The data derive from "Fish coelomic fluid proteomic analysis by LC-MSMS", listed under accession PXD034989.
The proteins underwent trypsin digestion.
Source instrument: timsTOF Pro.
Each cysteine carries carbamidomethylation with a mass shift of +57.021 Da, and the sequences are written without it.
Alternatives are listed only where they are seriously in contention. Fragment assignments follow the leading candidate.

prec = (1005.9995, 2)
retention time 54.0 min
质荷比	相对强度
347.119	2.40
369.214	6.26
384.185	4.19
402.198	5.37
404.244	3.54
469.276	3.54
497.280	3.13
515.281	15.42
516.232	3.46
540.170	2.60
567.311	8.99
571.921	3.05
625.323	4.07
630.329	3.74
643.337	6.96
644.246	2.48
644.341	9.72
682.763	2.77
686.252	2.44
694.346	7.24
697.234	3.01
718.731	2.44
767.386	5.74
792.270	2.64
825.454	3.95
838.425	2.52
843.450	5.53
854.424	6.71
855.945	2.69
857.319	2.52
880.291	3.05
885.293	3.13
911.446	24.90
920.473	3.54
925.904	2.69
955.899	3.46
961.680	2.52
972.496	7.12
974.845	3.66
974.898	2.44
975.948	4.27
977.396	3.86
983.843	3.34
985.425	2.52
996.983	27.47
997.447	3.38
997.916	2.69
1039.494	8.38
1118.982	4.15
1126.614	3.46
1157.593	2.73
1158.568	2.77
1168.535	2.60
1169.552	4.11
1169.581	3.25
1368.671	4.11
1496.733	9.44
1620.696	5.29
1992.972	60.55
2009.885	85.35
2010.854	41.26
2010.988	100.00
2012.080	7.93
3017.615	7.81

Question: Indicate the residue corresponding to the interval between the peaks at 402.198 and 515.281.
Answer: Taking the difference yields 113.083, in agreement with leucine or isoleucine (L/I), residue mass 113.084.

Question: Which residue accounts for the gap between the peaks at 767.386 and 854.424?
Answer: The spacing of 87.038 matches serine (S), whose residue mass is 87.032.

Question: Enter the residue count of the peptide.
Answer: It contains 19 residues.

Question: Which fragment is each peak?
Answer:
b4-H2O: 384.19
b4: 402.20
y4: 404.24
b5-H2O: 497.28
b5: 515.28
y5: 567.31
b6-H2O: 625.32
b6: 643.34
y7: 767.39
b8-H2O: 825.45
b8: 843.45
y8: 854.42
y16++: 855.95
y9: 911.45
b9: 972.50
precursor-H2O++: 996.98
y10: 1039.49
b11: 1157.59
y11: 1168.54
y13: 1368.67
y14: 1496.73
precursor: 2010.99

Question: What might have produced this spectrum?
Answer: TAQTLQSLEQGSAEYGVTK
ID confidence: high
Runners-up: none